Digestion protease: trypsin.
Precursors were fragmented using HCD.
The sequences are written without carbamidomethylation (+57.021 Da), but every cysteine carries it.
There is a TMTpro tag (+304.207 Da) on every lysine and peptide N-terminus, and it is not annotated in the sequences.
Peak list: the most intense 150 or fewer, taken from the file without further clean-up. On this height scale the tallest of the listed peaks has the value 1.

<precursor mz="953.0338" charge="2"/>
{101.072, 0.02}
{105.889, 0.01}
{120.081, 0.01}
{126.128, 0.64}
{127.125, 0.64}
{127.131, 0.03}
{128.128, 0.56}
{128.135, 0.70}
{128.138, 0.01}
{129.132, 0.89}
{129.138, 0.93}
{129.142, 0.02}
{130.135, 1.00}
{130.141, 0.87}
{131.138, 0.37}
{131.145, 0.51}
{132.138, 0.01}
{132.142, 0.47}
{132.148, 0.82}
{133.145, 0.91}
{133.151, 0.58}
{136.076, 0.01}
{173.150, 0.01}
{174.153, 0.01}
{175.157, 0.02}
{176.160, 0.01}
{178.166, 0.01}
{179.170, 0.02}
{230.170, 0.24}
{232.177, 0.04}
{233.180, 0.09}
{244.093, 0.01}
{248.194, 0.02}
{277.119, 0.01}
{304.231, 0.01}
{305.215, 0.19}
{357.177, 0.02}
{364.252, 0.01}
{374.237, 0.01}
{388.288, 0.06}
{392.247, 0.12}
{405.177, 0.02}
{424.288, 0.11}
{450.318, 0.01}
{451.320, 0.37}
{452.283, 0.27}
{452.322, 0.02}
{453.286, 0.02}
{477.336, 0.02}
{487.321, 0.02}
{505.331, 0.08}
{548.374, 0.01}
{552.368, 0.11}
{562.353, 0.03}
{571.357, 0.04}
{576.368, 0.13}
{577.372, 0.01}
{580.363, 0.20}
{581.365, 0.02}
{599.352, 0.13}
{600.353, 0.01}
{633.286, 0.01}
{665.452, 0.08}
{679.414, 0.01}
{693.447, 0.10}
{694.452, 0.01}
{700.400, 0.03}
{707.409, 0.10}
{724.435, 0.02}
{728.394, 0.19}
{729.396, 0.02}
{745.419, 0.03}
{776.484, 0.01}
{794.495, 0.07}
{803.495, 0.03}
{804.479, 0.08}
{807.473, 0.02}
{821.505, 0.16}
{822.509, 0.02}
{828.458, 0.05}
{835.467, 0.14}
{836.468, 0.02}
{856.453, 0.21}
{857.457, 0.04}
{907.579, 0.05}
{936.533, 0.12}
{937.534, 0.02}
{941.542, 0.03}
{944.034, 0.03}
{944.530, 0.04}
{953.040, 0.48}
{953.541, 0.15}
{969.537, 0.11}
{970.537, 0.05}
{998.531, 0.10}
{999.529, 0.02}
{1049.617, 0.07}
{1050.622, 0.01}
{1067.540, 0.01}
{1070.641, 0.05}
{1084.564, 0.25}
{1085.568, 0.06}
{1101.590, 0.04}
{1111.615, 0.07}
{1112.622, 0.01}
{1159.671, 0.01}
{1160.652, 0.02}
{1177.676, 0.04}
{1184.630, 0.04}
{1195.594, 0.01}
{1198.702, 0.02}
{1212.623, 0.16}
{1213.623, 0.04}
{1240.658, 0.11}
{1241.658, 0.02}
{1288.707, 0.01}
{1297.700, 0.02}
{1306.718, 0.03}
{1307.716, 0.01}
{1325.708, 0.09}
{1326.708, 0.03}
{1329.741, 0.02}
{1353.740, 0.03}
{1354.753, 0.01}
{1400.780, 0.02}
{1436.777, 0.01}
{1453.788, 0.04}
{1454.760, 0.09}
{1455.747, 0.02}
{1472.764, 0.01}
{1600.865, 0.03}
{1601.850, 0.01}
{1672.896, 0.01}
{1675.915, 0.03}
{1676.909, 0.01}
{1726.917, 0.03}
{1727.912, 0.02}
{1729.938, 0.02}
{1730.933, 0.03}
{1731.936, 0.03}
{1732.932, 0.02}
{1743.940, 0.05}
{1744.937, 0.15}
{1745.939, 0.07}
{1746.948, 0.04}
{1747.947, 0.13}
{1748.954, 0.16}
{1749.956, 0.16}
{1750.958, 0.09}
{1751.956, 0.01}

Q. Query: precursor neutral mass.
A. Take the m/z, subtract 1.00728, multiply what remains by 2, and you get 1904.053 Da.

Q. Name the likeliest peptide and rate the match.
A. FFEQLDQIEK 0.99

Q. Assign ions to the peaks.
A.
101.072,immonium Q
120.081,immonium F
126.128,reporter ion
127.125,reporter ion
127.131,reporter ion
128.128,reporter ion
128.135,reporter ion
128.138,reporter ion
129.132,reporter ion
129.138,reporter ion
129.142,reporter ion
130.135,reporter ion
130.141,reporter ion
131.138,reporter ion
131.145,reporter ion
132.138,reporter ion
132.142,reporter ion
132.148,reporter ion
133.145,reporter ion
133.151,reporter ion
244.093,int. DQ
277.119,int. FE
305.215,tag ion
357.177,int. QLD
405.177,int. FEQ
424.288,a1
451.320,y1
452.283,b1
452.322,y1 M+1
453.286,b1 M+1
562.353,y2-H2O
571.357,a2
580.363,y2
581.365,y2 M+1
599.352,b2
600.353,b2 M+1
693.447,y3
694.452,y3 M+1
700.400,a3
728.394,b3
729.396,b3 M+1
803.495,y4-H2O
804.479,y4-NH3
821.505,y4
822.509,y4 M+1
828.458,a4
856.453,b4
857.457,b4 M+1
936.533,y5
937.534,y5 M+1
941.542,a5
944.034,precursor-H2O^2
944.530,precursor-H2O^2 M+1
953.040,precursor^2
953.541,precursor^2 M+1
969.537,b5
970.537,b5 M+1
1049.617,y6
1050.622,y6 M+1
1067.540,b6-NH3
1084.564,b6
1085.568,b6 M+1
1159.671,y7-H2O
1160.652,y7-NH3
1177.676,y7
1184.630,a7
1195.594,b7-NH3
1212.623,b7
1213.623,b7 M+1
1288.707,y8-H2O
1306.718,y8
1307.716,y8 M+1
1325.708,b8
1326.708,b8 M+1
1453.788,y9
1454.760,b9
Apparently also in the isolation window: SIAMQYLELTK, charge 2, m/z 953.06; its peaks: b2 505.331, y2 552.368, b3 576.368, y3 665.452, b4 707.409, y4 794.495, b5 835.467, y5 907.579, b6 998.531, y6 1070.641, b7 1111.615, y7 1198.702, b8 1240.658, y8 1329.741, b9 1353.740, y9 1400.780